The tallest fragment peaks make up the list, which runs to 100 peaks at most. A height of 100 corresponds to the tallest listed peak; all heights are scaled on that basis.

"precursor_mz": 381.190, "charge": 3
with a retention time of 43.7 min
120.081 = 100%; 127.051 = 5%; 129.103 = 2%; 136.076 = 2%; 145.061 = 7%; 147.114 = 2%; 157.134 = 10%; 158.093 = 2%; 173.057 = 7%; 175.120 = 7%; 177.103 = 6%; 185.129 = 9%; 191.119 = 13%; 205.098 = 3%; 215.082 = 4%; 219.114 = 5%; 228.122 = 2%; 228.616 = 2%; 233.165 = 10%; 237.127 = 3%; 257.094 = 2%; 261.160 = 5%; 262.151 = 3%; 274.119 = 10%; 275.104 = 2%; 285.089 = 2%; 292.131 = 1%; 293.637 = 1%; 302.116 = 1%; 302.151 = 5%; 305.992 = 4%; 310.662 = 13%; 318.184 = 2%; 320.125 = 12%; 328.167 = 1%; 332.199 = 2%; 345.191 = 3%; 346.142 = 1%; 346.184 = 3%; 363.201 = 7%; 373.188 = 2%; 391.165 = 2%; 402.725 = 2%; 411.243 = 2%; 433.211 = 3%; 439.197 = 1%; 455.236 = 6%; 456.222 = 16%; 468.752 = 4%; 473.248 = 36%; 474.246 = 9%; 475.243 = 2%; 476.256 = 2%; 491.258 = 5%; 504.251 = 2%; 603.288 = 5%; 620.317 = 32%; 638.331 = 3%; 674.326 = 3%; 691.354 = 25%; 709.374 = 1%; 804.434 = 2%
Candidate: DGFLAFQTSR
Certainty: 90%
Modified residues: none
Bond coverage: 8 of 9
Source protein: Trafficking protein particle complex subunit 1 (TRAPPC1, Q9Y5R8)
Taxon: Homo sapiens
Fragment assignments: imm. F = 120.081; a2 = 145.061; internal LA-CO = 157.134; y1-NH3 = 158.093; b2 = 173.057; y1 = 175.120; internal GF-CO = 177.103; internal LA = 185.129; internal AF-CO = 191.119; internal GF = 205.098; internal AF = 219.114; internal FL-CO = 233.165; y4-H2O^2+ = 237.127; internal FL = 261.160; y2 = 262.151; a3 = 292.131; b3-H2O = 302.116; y5-H2O^2+ = 310.662; internal GFL = 318.184; b3 = 320.125; internal FLA = 332.199; y3-H2O = 345.191; y6-H2O^2+ = 346.184; y3 = 363.201; y7-H2O^2+ = 402.725; b4 = 433.211; y4-H2O = 473.248; y8-H2O^2+ = 476.256; y4 = 491.258; b5 = 504.251; y5-H2O = 620.317; y5 = 638.331; y6-H2O = 691.354; y6 = 709.374; y7-H2O = 804.434

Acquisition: The specimen is from Homo sapiens. Digestion was done with trypsin. Dissociation method: HCD.